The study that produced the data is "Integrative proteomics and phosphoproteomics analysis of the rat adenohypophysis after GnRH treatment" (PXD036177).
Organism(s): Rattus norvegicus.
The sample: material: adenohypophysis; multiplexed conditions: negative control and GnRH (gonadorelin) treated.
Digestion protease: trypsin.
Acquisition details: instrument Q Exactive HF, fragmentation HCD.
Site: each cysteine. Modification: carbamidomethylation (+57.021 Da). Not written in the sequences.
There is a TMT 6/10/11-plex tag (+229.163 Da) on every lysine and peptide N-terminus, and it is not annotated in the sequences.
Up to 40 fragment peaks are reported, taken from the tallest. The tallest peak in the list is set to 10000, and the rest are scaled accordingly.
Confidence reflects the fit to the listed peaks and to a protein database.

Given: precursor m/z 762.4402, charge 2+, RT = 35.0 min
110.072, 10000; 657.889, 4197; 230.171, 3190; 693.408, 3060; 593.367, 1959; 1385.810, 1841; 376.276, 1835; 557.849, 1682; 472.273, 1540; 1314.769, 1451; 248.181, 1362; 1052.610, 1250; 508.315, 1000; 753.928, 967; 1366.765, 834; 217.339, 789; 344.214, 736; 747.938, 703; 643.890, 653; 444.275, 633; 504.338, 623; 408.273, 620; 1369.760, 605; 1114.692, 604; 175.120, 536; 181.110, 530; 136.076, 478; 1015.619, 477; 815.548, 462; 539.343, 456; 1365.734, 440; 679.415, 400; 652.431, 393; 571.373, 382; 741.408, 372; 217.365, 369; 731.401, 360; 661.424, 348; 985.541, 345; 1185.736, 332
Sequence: NQPTAMLYK [0.99]
Modifications: only the fixed ones; Chemical formula: C63[13C]8H116N14[15N]2O18S; Cleavages seen: 6 of 8; Protein match: Tetratricopeptide repeat domain 13 (Ttc13, A0A8I5YBY2); Residues: 235-243; Neutral mass: 1522.866 Da; Order not fixed by the main ion series: P3-A5
Annotated peaks:
ion	m/z
imm. Y	136.076
whole tag	230.171
b1	344.214
y1	376.276
a2	444.275
b2	472.273
y2	539.343
y3	652.431
b5	741.408
prec-NH3^2+	753.928
b7	985.541
y7	1052.610